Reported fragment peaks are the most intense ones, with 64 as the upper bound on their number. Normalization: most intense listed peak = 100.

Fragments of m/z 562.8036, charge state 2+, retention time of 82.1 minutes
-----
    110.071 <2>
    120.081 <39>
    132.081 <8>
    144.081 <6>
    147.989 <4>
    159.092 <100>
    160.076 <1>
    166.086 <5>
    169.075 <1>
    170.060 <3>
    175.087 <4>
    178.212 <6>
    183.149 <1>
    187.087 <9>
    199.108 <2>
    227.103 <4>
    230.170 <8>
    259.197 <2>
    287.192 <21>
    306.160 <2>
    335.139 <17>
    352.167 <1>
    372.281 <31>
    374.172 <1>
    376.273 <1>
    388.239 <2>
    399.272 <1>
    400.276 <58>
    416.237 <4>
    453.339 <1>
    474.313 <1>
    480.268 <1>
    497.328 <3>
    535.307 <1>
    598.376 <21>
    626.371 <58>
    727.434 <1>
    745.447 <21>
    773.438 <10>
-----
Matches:
  [TMT6plex]-GIPEFWF 0.99
Modifications: a TMT 6/10/11-plex tag on the N-terminus | Calculated monoisotopic mass: 1123.5905 Da | Share of listed intensity explained: 83% | Bond coverage: 6 of 6 | Source protein: Nucleosome assembly protein 1-like 4 (Nap1l4, Q78ZA7) | Species: Mus musculus | Neutral mass: 1123.593 Da | Residues whose order the peaks leave open: none
Ions assigned:
-----
    110.071 <2> ?
    120.081 <39> immonium F
    132.081 <8> ?
    144.081 <6> ?
    147.989 <4> ?
    159.092 <100> immonium W
    160.076 <1> ?
    166.086 <5> y1
    169.075 <1> ?
    170.060 <3> ?
    175.087 <4> ?
    178.212 <6> ?
    183.149 <1> ?
    187.087 <9> ?
    199.108 <2> int PE-CO
    227.103 <4> int PE
    230.170 <8> tag ion
    259.197 <2> a1
    287.192 <21> b1
    306.160 <2> ?
    335.139 <17> ?
    352.167 <1> y2
    372.281 <31> a2
    374.172 <1> int PEF
    376.273 <1> ?
    388.239 <2> ?
    399.272 <1> ?
    400.276 <58> b2
    416.237 <4> ?
    453.339 <1> ?
    474.313 <1> ?
    480.268 <1> ?
    497.328 <3> b3
    535.307 <1> ?
    598.376 <21> a4
    626.371 <58> b4
    727.434 <1> ?
    745.447 <21> a5
    773.438 <10> b5
-----

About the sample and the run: The sample is from Mus musculus. Sample conditions: run type: fraction series; material: tibialis anterior muscle. For digestion, trypsin was used. Tandem mass spectra were obtained on LTQ Orbitrap Elite by means of HCD fragmentation.